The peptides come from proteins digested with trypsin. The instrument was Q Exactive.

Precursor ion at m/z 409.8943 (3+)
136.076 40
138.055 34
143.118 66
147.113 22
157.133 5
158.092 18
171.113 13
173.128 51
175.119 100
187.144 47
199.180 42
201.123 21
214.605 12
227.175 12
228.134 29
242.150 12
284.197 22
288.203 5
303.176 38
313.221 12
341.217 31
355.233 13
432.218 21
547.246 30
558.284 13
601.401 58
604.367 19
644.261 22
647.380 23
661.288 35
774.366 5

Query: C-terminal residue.
Arginine (R)

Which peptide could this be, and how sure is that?
IIGAVLNDEQR
Est. probability: 0.99
Next best: none close

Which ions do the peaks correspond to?
m/z 175.119: y1
m/z 143.118: int IG-CO
m/z 199.180: a2
m/z 303.176: y2
m/z 661.288: y5
m/z 341.217: int IGAV
m/z 547.246: y4
m/z 228.134: int LN
m/z 644.261: y5-NH3
m/z 284.197: b3
m/z 432.218: y3
m/z 158.092: y1-NH3
m/z 355.233: b4
m/z 171.113: int IG
m/z 227.175: b2
m/z 242.150: int IGA
m/z 774.366: y6

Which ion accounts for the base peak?
The peak at m/z 175.119 is the ion y1, which here means the last residue (R), charge 1+.

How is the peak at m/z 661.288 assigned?
m/z 661.288: y5, the last 5 residues (NDEQR), charge 1+.